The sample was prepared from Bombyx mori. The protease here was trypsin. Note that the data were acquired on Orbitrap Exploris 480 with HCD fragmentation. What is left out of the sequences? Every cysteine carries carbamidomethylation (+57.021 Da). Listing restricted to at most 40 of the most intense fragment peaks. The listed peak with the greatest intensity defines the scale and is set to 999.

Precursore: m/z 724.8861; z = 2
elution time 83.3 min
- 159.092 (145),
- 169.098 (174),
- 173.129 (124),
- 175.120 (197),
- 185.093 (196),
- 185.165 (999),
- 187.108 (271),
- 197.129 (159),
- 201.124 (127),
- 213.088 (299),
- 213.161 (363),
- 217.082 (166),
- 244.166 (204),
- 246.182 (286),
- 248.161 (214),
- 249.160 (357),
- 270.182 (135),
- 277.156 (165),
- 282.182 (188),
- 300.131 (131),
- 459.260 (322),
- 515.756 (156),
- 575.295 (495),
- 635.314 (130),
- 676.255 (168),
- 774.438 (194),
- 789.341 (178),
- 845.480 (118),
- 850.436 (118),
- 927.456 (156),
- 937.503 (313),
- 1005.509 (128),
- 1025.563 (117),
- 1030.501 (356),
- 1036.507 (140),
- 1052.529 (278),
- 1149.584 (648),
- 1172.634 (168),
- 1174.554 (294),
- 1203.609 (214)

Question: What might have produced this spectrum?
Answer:
* VSLPDYGNEIITK (0.99)

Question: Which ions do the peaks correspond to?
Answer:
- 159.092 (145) unassigned,
- 169.098 (174) b_2-H2O+,
- 173.129 (124) unassigned,
- 175.120 (197) unassigned,
- 185.093 (196) unassigned,
- 185.165 (999) unassigned,
- 187.108 (271) b_2+,
- 197.129 (159) unassigned,
- 201.124 (127) unassigned,
- 213.088 (299) unassigned,
- 213.161 (363) unassigned,
- 217.082 (166) unassigned,
- 244.166 (204) unassigned,
- 246.182 (286) unassigned,
- 248.161 (214) y_2+,
- 249.160 (357) unassigned,
- 270.182 (135) unassigned,
- 277.156 (165) unassigned,
- 282.182 (188) b_3-H2O+,
- 300.131 (131) unassigned,
- 459.260 (322) unassigned,
- 515.756 (156) unassigned,
- 575.295 (495) y_10++,
- 635.314 (130) unassigned,
- 676.255 (168) PDYGNE internal,
- 774.438 (194) y_7+,
- 789.341 (178) unassigned,
- 845.480 (118) unassigned,
- 850.436 (118) unassigned,
- 927.456 (156) unassigned,
- 937.503 (313) y_8+,
- 1005.509 (128) unassigned,
- 1025.563 (117) unassigned,
- 1030.501 (356) unassigned,
- 1036.507 (140) unassigned,
- 1052.529 (278) y_9+,
- 1149.584 (648) y_10+,
- 1172.634 (168) unassigned,
- 1174.554 (294) unassigned,
- 1203.609 (214) unassigned